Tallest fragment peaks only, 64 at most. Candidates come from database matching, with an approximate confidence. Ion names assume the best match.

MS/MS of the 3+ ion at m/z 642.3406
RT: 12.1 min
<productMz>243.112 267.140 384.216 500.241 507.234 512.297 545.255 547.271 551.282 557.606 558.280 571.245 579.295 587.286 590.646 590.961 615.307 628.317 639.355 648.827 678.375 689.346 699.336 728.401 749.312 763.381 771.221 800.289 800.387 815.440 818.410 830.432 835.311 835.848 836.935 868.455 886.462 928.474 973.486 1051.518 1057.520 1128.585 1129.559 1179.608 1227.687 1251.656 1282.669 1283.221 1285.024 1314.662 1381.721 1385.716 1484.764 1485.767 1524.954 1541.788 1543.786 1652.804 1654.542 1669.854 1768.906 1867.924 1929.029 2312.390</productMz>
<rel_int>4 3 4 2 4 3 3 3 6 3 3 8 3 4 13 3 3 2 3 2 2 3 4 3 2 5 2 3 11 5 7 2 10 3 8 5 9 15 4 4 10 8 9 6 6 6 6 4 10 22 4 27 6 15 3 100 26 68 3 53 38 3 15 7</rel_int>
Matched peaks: 243.112 = y2+ +SH | 571.245 = y5+ +EQA | 699.336 = y6+ +K | 800.387 = y7+ +T | 928.474 = y8+ +K | 1057.520 = y9+ +E | 1128.585 = y10+ +A | 1314.662 = y12+ +SV | 1385.716 = y13+ +A | 1484.764 = y14+ +V | 1541.788 = y15+ +G | 1669.854 = y16+ +Q | 1768.906 = y17+ +V | 648.827 = y12-H2O++ | 1652.804 = y16-NH3+
First choice: GVVQGVASVAEKTKEQASH (0.99)
Modifications: none
Elemental formula: C81H137N25O29
Calculated monoisotopic mass: 1924.0014 Da
Precursor error: -0.7 ppm
Bonds covered: 13 of 18
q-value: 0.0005
Order not shown by the fragments: G1-V2, S8-V9, E15-A17, S18-H19

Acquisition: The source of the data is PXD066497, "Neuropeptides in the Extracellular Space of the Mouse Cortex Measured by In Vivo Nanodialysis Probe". Sample organism: Mus musculus. Dialysate: collected in capillaries, C18 ZipTip cleanup. Tissue: three-step extraction (water, acidified acetone, 0.25% formic acid). nanoElute C18 column (75 µm x 150 mm), 0.1% formic acid/acetonitrile gradient, timsTOF Pro, DDA-PASEF or PRM-PASEF. The analysis was done without digesting the sample with a protease. Instrument: timsTOF Pro.